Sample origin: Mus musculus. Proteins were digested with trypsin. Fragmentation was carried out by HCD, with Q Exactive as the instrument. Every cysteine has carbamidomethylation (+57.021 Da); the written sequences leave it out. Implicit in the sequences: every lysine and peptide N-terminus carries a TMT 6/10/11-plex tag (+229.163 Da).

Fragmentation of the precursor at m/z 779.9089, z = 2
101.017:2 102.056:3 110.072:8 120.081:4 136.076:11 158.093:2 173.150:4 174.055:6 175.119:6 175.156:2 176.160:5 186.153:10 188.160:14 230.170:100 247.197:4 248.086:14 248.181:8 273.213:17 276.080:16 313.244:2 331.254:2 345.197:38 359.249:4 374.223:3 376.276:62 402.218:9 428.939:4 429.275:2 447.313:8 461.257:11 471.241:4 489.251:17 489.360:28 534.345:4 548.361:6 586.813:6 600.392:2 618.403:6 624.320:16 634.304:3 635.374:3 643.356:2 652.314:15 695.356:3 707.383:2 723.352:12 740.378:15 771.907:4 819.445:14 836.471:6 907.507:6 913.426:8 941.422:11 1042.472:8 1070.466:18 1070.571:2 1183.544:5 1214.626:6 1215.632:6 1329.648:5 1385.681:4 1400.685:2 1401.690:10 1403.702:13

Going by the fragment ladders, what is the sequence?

Precursor at m/z 779.9089 and 2+, hence neutral mass 1557.803 Da.

y-ion ladder, read starting at the C-terminus, from H2O plus a proton (19.018):
y1 376.276: +357.258 = K(+229.16)
y2 489.360: +113.084 = L/I
y3 618.403: +129.043 = E
y ion 836.471: +218.068 = a gap that fits A + M(+15.99), or M + S (order open)
y ion 907.507: +71.036 = A
y ion 1070.571: +163.064 = Y
y ion 1214.626: +144.055 = a gap that fits G + S (order open)
Last y ion to MH+: 344.18 = D with the terminal +229.16

We read the b series from the N-terminus, starting from a proton (1.007):
b1 345.197: +344.190 = D with the terminal +229.16
b2 402.218: +57.021 = G
b3 489.251: +87.033 = S
b4 652.314: +163.063 = Y
b5 723.352: +71.038 = A
b ion 941.422: +218.070 = a gap that fits A + M(+15.99), or M + S (order open)
b ion 1070.466: +129.044 = E
b ion 1183.544: +113.078 = L/I
The whole peptide (MH+ - H2O) lies 357.26 above the last b ion, matching K(+229.16)

Putting the steps together: DGSYA<218.070>ELK. This is not a full sequence. Mass does not tell L from I, so L stands for either.

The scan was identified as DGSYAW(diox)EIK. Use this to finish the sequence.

Gap 218.070 -> W(diox) (218.069)
Calculated mass 1557.808 Da; observed 1557.803 Da.

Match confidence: probable
Fragment assignments: 230.170 -> tag ion, 376.276 -> y1, 345.197 -> b1, 489.360 -> y2, 1070.466 -> b7, 489.251 -> b3, 624.320 -> a4, 652.314 -> b4, 819.445 -> y4-NH3, 723.352 -> b5, 941.422 -> b6, 461.257 -> a3, 136.076 -> immonium Y, 402.218 -> b2, 913.426 -> a6, 1042.472 -> a7, 1215.632 -> y8 iso1, 907.507 -> y5, 618.403 -> y3, 836.471 -> y4, 1214.626 -> y8, 1183.544 -> b8, 359.249 -> y1-NH3, 471.241 -> b3-H2O, 374.223 -> a2, 695.356 -> a5, 634.304 -> b4-H2O, 102.056 -> immonium E, 1070.571 -> y6, 600.392 -> y3-H2O